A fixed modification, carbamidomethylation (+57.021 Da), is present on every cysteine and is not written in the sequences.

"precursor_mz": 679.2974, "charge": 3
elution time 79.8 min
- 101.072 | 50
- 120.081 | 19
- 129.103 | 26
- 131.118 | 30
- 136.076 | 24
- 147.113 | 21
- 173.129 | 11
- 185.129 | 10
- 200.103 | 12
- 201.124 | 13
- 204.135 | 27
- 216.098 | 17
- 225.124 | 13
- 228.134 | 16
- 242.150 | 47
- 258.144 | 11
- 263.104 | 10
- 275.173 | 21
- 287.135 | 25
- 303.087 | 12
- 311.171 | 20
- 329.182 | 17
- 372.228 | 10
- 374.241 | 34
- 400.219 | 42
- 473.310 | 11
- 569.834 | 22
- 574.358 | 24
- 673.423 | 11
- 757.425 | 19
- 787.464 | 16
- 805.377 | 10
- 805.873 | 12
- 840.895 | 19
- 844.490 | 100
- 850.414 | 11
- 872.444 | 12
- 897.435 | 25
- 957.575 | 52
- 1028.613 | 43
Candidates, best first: {"FDYSGVGSSDGNSEESTLGK": "90%"}
PTMs: none; Molecular formula: C84H126N22O37; Precursor mass error: +2.4 ppm; Cleavages seen: 5 of 19; Taxon: Homo sapiens
Identified fragments: imm(F) = 120.081, y1-18 = 129.103, imm(Y) = 136.076, y1 = 147.113, y4-17^2+ = 201.124, y2 = 204.135, b2 = 263.104, y17^2+ = 805.873, y8 = 850.414
Apparently also in the isolation window: LSQALGNVTVVQK, 2+, precursor 678.90. Ions: y2 = 275.173, b3 = 329.182, y3 = 374.241, b4 = 400.219, y4 = 473.310, y5 = 574.358, y6 = 673.423, y8 = 844.490, y9 = 957.575, y10 = 1028.613

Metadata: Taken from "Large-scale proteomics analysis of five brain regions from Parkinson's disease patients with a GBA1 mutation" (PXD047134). The sample is from Homo sapiens. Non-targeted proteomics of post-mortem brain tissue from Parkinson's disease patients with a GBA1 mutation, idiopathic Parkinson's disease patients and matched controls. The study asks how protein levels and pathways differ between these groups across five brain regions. Experimental condition: material: brain tissue; clinical group: idiopathic Parkinson's disease. Protein cleavage by trypsin. Fragmentation: HCD; instrument: Q Exactive HF.